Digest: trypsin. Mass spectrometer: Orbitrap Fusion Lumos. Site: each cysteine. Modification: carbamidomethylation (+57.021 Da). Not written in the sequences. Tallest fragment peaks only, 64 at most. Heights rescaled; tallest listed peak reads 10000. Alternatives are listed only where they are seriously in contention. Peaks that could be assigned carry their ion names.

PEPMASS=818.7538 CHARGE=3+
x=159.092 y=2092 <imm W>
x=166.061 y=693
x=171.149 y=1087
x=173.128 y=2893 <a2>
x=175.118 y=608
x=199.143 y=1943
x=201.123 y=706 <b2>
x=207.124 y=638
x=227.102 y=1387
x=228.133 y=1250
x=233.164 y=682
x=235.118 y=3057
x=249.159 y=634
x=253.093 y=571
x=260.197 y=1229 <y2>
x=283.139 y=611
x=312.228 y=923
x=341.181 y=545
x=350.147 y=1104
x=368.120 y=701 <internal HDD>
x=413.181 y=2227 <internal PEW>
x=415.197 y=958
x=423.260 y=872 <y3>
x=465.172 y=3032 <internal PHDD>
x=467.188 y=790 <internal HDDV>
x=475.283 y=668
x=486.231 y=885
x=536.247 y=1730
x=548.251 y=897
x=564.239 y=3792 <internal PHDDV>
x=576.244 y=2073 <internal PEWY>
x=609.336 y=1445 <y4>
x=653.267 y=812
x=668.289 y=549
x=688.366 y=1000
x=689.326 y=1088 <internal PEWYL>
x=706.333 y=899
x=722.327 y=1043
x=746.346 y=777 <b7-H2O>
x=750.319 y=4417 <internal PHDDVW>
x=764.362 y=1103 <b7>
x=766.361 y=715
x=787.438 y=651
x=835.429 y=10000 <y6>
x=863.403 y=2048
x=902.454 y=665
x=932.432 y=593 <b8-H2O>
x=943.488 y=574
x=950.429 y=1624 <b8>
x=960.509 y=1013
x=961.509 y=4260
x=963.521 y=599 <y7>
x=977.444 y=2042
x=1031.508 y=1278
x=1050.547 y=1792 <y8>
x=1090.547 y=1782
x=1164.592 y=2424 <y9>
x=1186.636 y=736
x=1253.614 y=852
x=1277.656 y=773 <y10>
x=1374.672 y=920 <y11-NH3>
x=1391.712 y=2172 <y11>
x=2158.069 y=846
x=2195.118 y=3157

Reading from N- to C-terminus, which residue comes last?
Lysine [K].

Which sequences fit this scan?
1. SIPHDDVWINLNSKPEWYLK (99%)

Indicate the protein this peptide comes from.
Glutathione transferase (g.25511, A0A1B6F9D4, Cuerna arida), residues 41 to 60 (not unique: other genes encoding it, 1).